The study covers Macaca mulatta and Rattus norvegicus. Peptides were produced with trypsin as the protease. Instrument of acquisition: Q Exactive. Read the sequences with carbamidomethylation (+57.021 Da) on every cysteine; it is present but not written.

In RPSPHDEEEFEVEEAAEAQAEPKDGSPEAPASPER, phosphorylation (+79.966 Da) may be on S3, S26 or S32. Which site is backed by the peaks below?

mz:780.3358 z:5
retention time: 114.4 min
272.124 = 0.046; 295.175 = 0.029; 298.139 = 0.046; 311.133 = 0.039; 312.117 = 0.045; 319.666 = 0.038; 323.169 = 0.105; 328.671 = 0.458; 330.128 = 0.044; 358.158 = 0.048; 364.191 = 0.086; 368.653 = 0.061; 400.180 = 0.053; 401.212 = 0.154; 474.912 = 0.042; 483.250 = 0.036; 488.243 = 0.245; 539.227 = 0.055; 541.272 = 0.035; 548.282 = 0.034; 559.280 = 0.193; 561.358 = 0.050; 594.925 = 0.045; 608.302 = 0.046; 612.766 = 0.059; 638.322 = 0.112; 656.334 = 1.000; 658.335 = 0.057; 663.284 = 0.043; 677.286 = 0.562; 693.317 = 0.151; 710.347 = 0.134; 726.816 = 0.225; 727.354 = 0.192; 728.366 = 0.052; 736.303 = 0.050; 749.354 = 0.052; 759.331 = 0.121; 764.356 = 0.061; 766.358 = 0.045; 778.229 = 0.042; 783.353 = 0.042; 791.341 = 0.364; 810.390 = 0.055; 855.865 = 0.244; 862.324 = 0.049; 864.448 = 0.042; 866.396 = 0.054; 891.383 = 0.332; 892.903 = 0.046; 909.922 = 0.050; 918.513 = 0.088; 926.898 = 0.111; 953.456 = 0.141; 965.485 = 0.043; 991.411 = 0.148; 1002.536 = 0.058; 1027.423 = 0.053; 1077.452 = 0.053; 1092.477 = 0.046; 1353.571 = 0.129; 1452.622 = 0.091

A fit to y6++ at 328.671, y4+ at 488.243 and y6+ at 656.334 is obtained with S26 and not with S32. S26, not S3, is consistent with b11++ at 677.286, b13++ at 791.341 and b15++ at 891.383. The location is S26: RPSPHDEEEFEVEEAAEAQAEPKDGS[Phospho]PEAPASPER.

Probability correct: 0.90
Fragment matches: 272.124 EAA internal, 298.139 AEP internal, 312.117 EEA-H2O internal, 319.666 y6-H2O++, 328.671 y6++, 330.128 EEA internal, 358.158 EVE internal, 364.191 y7++, 400.180 AEAQ internal, 401.212 y3+, 488.243 y4+, 539.227 b9++, 541.272 y5-H2O+, 559.280 y5+, 612.766 b10++, 638.322 y6-H2O+, 656.334 y6+, 677.286 b11++, 710.347 y7-NH3+, 726.816 b12++, 759.331 y14++, 791.341 b13++, 810.390 y16-H3PO4++, 855.865 b14++, 891.383 b15++, 909.922 y18-H3PO4++, 926.898 b16++, 953.456 y9+, 991.411 b17++, 1077.452 b9+, 1353.571 b11+, 1452.622 b12+